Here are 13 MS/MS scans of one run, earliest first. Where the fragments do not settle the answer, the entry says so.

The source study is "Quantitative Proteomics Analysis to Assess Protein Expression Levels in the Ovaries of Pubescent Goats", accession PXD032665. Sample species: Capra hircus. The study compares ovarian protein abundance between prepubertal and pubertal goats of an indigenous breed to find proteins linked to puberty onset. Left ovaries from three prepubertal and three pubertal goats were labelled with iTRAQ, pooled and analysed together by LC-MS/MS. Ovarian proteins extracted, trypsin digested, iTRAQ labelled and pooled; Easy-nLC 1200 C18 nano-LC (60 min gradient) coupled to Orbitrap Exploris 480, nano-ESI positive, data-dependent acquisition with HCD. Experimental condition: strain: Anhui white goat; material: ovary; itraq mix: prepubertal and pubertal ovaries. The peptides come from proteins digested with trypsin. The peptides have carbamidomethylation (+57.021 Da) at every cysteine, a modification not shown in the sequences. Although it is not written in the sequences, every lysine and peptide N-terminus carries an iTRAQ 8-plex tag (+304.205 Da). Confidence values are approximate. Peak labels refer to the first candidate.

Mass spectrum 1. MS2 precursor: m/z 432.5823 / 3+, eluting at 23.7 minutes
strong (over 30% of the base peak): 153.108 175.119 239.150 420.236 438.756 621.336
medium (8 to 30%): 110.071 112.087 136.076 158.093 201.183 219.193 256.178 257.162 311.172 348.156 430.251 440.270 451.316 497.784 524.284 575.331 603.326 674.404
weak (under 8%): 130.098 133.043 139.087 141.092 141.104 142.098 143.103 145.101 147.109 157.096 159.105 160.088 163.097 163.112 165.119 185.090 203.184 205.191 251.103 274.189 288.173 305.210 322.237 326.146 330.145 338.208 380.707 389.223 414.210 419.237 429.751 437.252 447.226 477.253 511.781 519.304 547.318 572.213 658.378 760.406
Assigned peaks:
420.236: b1
621.336: y5
438.756: y7(2+)
175.119: y1
136.076: imm Y
603.326: y5-H2O
112.087: imm R-NH3
158.093: y1-NH3
524.284: y4
256.178: y2-H2O
430.251: b5(2+)
257.162: y2-NH3
348.156: PSY internal
311.172: y5(2+)
437.252: y3
305.210: tag ion
760.406: y6-NH3
330.145: PSY-H2O internal
519.304: b2
380.707: y6-NH3(2+)
429.751: y7-H2O(2+)
274.189: y2
447.226: PSYV internal
389.223: y6(2+)
658.378: b3-NH3
511.781: b6(2+)
338.208: b3(2+)
251.103: SY internal
Peptide: DVRPSYVR
Match probability: 0.99
Alternative assignments: none
Mods: only the fixed ones; Formula: C50[13C]7H94N17[15N]O16; Precursor error: -3.8 ppm; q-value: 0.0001; Residues the ladder does not order: none

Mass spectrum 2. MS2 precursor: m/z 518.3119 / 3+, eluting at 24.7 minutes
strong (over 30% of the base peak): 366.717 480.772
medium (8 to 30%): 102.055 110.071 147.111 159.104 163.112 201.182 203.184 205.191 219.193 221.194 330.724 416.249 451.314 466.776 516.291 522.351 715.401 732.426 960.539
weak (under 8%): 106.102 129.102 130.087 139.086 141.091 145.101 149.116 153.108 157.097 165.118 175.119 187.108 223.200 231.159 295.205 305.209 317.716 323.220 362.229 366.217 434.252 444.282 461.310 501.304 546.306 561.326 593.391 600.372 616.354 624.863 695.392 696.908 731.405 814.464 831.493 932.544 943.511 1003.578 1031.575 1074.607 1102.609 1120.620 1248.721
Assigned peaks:
366.717: b4(2+)
480.772: b6(2+)
732.426: b4
715.401: b4-NH3
451.314: y1
516.291: b7(2+)
960.539: b6
416.249: b5(2+)
102.055: imm E
522.351: y2
157.097: GV internal
305.209: tag ion
129.102: GV-CO internal
593.391: y3
831.493: b5
932.544: a6
231.159: b1(2+)
1074.607: y8-H2O
501.304: b2-NH3
1003.578: a7
943.511: b6-NH3
600.372: b3-NH3
461.310: b1
814.464: b5-NH3
1031.575: b7
1102.609: b8
Peptide: RGVDVEAAK
Match probability: 0.99
Alternative assignments: none
Mods: only the fixed ones; Formula: C53[13C]14H117N19[15N]2O20; Precursor error: -3.6 ppm; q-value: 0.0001; Residues the ladder does not order: G2-D4

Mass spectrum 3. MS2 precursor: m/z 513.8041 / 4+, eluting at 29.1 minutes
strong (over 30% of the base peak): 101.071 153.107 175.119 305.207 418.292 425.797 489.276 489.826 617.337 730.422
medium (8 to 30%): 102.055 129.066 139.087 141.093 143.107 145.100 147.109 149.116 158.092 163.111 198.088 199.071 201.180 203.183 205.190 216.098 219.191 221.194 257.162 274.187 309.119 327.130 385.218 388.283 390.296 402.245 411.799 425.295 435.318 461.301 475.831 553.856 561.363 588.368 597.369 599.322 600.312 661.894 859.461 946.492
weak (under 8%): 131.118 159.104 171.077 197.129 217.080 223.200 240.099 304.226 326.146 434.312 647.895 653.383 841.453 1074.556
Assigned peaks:
425.797: b2(2+)
617.337: y5
489.276: y4
101.071: imm Q
418.292: b1
489.826: b3(2+)
730.422: y6
175.119: y1
600.312: y5-NH3
859.461: y7
946.492: y8
216.098: QS internal
553.856: b4(2+)
102.055: imm E
588.368: b5-H2O(2+)
661.894: b6(2+)
274.187: y2
257.162: y2-NH3
158.092: y1-NH3
599.322: y5-H2O
390.296: a1
402.245: y3
597.369: b5(2+)
385.218: y3-NH3
198.088: QS-H2O internal
561.363: KQ internal
199.071: SE-H2O internal
841.453: y7-H2O
217.080: SE internal
1074.556: y9
653.383: b6-NH3(2+)
Peptide: LKQQSELQSQVR
Match probability: 0.99
Alternative assignments: none
Mods: only the fixed ones; Formula: C74[13C]14H154N26[15N]2O27; Precursor error: -3.7 ppm; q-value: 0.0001; Residues the ladder does not order: none

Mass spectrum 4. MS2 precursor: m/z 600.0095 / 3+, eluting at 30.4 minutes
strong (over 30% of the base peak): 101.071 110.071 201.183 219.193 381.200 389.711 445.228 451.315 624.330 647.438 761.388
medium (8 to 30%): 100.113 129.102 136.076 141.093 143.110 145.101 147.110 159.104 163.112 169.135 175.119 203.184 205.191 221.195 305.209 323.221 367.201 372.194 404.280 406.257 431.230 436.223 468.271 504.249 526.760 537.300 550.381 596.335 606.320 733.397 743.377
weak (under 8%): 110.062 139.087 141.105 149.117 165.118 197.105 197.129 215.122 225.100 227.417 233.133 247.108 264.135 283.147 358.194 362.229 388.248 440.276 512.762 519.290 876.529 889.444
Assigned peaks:
110.071: imm H
445.228: b5(2+)
451.315: y1
647.438: y3
624.330: b3
101.071: imm Q
381.200: b4(2+)
761.388: b4
606.320: b3-H2O
136.076: imm Y
305.209: tag ion
537.300: b2
372.194: b4-H2O(2+)
733.397: a4
169.135: VP-CO internal
743.377: b4-H2O
526.760: b6(2+)
406.257: b1
550.381: y2
436.223: b5-H2O(2+)
596.335: a3
889.444: b5
197.129: VP internal
519.290: b2-H2O
Peptide: TMSHQYVPVK
Match probability: 0.99
Alternative assignments: none
Mods: only the fixed ones; Formula: C67[13C]14H132N20[15N]2O21S; Precursor error: -0.1 ppm; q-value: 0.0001; Residues the ladder does not order: none

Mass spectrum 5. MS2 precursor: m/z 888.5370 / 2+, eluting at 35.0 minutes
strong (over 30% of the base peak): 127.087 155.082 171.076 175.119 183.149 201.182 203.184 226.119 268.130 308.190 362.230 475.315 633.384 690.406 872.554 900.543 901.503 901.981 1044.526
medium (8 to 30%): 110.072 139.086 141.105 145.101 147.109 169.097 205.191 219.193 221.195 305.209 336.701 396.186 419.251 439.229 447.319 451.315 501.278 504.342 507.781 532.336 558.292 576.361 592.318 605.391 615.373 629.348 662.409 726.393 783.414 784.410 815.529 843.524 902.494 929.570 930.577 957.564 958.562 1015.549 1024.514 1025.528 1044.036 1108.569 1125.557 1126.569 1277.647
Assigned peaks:
362.230: b1
592.318: b3
451.315: y1
110.072: imm H
507.781: b7(2+)
Peptide: GTEITHAVVIK
Match probability: 0.45
Alternative assignments: none

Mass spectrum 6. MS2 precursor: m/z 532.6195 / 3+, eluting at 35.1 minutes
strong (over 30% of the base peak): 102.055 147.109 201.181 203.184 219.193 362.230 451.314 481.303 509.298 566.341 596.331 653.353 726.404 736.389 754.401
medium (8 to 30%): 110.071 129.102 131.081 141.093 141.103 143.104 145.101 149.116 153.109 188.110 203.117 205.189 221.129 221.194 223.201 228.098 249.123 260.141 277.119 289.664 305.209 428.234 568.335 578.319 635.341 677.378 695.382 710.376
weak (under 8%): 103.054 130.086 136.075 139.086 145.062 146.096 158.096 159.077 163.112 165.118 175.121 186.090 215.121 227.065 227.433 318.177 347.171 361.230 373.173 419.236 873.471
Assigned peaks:
362.230: b1
509.298: b2
451.314: y1
566.341: y2
736.389: b5-H2O
653.353: b4
481.303: a2
102.055: imm E
596.331: b3
726.404: a5
754.401: b5
249.123: TF internal
221.129: TF-CO internal
695.382: y3
677.378: y3-H2O
305.209: tag ion
578.319: b3-H2O
635.341: b4-H2O
568.335: a3
131.081: GT-CO internal
159.077: GT internal
Peptide: GFSGTFEDK
Match probability: 0.99
Alternative assignments: none
Mods: only the fixed ones; Formula: C58[13C]14H110N16[15N]2O22; Precursor error: -5.4 ppm; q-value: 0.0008; Residues the ladder does not order: none

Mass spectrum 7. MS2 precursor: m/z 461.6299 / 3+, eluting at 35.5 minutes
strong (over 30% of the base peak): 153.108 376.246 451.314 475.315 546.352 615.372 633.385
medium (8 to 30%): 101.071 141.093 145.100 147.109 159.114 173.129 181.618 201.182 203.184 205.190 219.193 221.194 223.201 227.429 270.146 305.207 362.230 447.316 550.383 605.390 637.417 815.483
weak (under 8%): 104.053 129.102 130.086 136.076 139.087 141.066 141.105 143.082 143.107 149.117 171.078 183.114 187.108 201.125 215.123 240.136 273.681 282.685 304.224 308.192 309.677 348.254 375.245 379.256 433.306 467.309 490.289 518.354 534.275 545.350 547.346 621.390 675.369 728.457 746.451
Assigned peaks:
376.246: b1
451.314: y1
475.315: b2
546.352: b3
615.372: b4-H2O
633.385: b4
550.383: y2
637.417: y3
815.483: b6-H2O
447.316: a2
605.390: a4
433.306: y1-H2O
728.457: b5-H2O
187.108: SV internal
518.354: a3
348.254: a1
Peptide: AVASLSVK
Match probability: 0.99
Alternative assignments: none
Mods: only the fixed ones; Formula: C48[13C]14H111N15[15N]2O17; Precursor error: -5.5 ppm; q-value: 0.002; Residues the ladder does not order: none

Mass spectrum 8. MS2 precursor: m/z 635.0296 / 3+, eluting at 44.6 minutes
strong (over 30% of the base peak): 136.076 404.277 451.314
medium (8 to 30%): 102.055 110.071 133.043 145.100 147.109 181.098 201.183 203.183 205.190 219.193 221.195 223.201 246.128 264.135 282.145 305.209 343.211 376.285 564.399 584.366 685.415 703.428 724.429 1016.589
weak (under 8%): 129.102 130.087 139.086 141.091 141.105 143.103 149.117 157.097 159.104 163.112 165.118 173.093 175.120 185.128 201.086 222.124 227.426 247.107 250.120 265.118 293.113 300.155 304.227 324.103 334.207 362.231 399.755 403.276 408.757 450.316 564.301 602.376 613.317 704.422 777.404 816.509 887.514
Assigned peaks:
404.277: b1
451.314: y1
136.076: imm Y
685.415: b4-H2O
564.399: y2
703.428: b4
305.209: tag ion
133.043: imm C(cam)
724.429: y3
282.145: PTT-H2O internal
584.366: b3-H2O
376.285: a1
102.055: imm E
1016.589: b7
201.086: AE internal
816.509: b5
602.376: b3
324.103: YC internal
300.155: PTT internal
265.118: EY-CO internal
613.317: PTTLAE internal
185.128: LA internal
293.113: EY internal
173.093: AE-CO internal
Peptide: VPTTLAEYCIK
Match probability: 0.99
Alternative assignments: none
Mods: only the fixed ones; Formula: C72[13C]14H143N19[15N]2O24S; Precursor error: -4.0 ppm; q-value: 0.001; Residues the ladder does not order: P2-T3, A6-E7

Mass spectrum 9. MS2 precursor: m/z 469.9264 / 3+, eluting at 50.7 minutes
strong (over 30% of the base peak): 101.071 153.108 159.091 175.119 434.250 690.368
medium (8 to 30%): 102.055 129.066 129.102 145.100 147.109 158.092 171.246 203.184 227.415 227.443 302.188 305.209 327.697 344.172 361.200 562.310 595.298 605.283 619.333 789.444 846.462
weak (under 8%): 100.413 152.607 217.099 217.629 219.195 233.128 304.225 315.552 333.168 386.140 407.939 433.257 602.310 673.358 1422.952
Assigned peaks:
434.250: b1
690.368: y7
101.071: imm Q
175.119: y1
619.333: y6
846.462: b5
102.055: imm E
158.092: y1-NH3
562.310: b2
305.209: tag ion
789.444: b4
602.310: y6-NH3
Peptide: EQRAGRSGSR
Match probability: 0.99
Alternative assignments: none
Mods: only the fixed ones; Formula: C48[13C]7H98N23[15N]O19; Precursor error: -5.1 ppm; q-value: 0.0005; Residues the ladder does not order: R6-S9

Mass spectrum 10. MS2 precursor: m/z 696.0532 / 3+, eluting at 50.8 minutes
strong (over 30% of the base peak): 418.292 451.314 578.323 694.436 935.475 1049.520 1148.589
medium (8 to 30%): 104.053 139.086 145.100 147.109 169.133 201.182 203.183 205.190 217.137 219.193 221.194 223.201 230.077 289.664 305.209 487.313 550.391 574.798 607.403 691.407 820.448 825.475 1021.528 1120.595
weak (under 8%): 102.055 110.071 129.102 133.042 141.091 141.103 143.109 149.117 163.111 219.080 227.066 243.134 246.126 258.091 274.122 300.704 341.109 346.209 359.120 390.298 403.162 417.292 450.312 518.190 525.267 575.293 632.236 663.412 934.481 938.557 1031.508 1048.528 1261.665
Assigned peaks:
1049.520: b6
418.292: b1
451.314: y1
935.475: b5
694.436: y4
578.323: b2
1148.589: b7
691.407: b3
607.403: y3
820.448: b4
825.475: y5
104.053: imm M
305.209: tag ion
230.077: DN internal
1120.595: a7
1021.528: a6
246.126: CL-CO internal
102.055: imm E
133.042: imm C(cam)
938.557: y6
390.298: a1
663.412: a3
274.122: CL internal
403.162: CLE internal
219.080: MS internal
1261.665: b8
518.190: CLED internal
243.134: LE internal
359.120: EDN internal
341.109: EDN-H2O internal
1031.508: b6-H2O
Peptide: ICLEDNVLMSGVK
Match probability: 0.99
Alternative assignments: none
Mods: only the fixed ones; Formula: C76[13C]14H156N22[15N]2O27S2; Precursor error: -2.2 ppm; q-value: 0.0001; Residues the ladder does not order: G11-V12

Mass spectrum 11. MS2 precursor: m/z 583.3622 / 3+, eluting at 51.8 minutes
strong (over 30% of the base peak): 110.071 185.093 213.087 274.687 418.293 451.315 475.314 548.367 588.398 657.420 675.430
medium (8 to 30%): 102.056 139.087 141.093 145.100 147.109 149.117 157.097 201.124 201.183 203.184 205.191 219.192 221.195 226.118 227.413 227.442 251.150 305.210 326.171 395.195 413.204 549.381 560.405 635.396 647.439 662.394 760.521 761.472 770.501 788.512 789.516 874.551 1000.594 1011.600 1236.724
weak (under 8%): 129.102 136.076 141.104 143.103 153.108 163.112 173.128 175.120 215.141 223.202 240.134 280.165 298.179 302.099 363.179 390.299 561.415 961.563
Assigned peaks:
548.367: y2
213.087: PD internal
657.420: b4-H2O
451.315: y1
418.293: b1
675.430: b4
475.314: b2
274.687: y2(2+)
588.398: b3
185.093: SP internal
305.210: tag ion
326.171: IPD internal
560.405: a3
770.501: b5-H2O
635.396: y3
647.439: a4
1000.594: b7
760.521: a5
157.097: SP-CO internal
788.512: b5
390.299: a1
Peptide: LGLSIPDLSPK
Match probability: 0.99
Alternative assignments: none
Mods: only the fixed ones; Formula: C66[13C]14H138N18[15N]2O22; Precursor error: -3.3 ppm; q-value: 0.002; Residues the ladder does not order: P6-D7

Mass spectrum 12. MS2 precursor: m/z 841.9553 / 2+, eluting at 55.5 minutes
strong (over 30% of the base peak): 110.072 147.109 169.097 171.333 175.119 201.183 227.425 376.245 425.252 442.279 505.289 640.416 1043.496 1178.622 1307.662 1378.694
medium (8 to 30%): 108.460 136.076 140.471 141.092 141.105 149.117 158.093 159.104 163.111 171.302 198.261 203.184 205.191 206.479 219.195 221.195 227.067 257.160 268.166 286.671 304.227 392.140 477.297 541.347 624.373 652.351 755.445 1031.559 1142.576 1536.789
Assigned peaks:
640.416: y6
175.119: y1
376.245: b1
442.279: y4
425.252: y4-NH3
1043.496: b6
505.289: b2
1178.622: y10
1307.662: y11
169.097: PA internal
755.445: y7
652.351: b3
268.166: VPA internal
541.347: y5
1031.559: y9
624.373: a3
257.160: y2-NH3
158.093: y1-NH3
1142.576: b7
477.297: a2
Peptide: AEFFEDVVPAVR
Match probability: 0.99
Alternative assignments: none
Mods: only the fixed ones; Formula: C71[13C]7H119N18[15N]O22; Precursor error: -1.3 ppm; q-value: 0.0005; Residues the ladder does not order: F4-E5, P9-V11

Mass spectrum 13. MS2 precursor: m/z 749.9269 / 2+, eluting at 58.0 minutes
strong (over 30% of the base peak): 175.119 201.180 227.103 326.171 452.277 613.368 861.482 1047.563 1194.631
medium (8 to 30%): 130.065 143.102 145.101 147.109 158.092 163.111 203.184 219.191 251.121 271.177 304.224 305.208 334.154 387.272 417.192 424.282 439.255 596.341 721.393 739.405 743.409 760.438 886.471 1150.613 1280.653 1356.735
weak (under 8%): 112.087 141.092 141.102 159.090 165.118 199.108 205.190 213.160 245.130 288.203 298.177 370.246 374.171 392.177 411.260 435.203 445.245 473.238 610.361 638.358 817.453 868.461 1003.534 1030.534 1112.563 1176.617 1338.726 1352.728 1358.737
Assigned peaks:
175.119: y1
1047.563: y8
613.368: y5
452.277: b1
227.103: PE internal
326.171: PEV internal
861.482: y7
596.341: y5-NH3
387.272: y3
760.438: y6
424.282: a1
721.393: b3-H2O
158.092: y1-NH3
417.192: WTF-H2O internal
271.177: y2-NH3
439.255: PEVL internal
739.405: b3
886.471: b4
743.409: y6-NH3
159.090: imm W
435.203: WTF internal
638.358: b2
1030.534: y8-NH3
374.171: FPE internal
199.108: PE-CO internal
610.361: a2
288.203: y2
370.246: y3-NH3
1112.563: b6
298.177: y5-H2O(2+)
868.461: b4-H2O
112.087: imm R-NH3
245.130: FP internal
213.160: VL internal
473.238: FPEV internal
Peptide: FWTFPEVLR
Match probability: 0.90
Alternative assignments: none
Mods: only the fixed ones; Formula: C67[13C]7H107N16[15N]O16; Precursor error: +7.0 ppm; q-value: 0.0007; Residues the ladder does not order: P5-E6